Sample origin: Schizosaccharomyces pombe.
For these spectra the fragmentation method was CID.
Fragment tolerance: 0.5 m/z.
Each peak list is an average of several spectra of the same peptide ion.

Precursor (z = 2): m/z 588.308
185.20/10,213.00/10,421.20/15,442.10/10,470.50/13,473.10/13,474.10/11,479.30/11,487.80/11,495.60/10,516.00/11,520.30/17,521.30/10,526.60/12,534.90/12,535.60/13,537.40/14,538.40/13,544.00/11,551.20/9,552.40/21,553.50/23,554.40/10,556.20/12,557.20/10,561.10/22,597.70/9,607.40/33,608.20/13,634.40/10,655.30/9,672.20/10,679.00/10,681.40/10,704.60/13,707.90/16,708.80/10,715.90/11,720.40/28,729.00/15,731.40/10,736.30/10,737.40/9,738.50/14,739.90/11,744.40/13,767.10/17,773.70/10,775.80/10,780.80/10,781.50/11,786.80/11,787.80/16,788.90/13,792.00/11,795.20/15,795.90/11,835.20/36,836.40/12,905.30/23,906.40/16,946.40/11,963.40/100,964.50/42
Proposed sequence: LVGADLSVMDR (prob. 99%)
Mods: none
Bond coverage: 7 of 10
Protein: Uncharacterized urease accessory protein ureG-like (SPCPB16A4.05c, Q96WV0)
Protein positions: 236-246
Protein's organism: Schizosaccharomyces pombe
Peaks accounted for: {"185.20": "a2", "421.20": "y3", "520.30": "y4", "607.40": "y5", "720.40": "y6", "835.20": "y7", "906.40": "y8", "946.40": "y9-NH3", "963.40": "y9", "964.50": "y9 isotope"}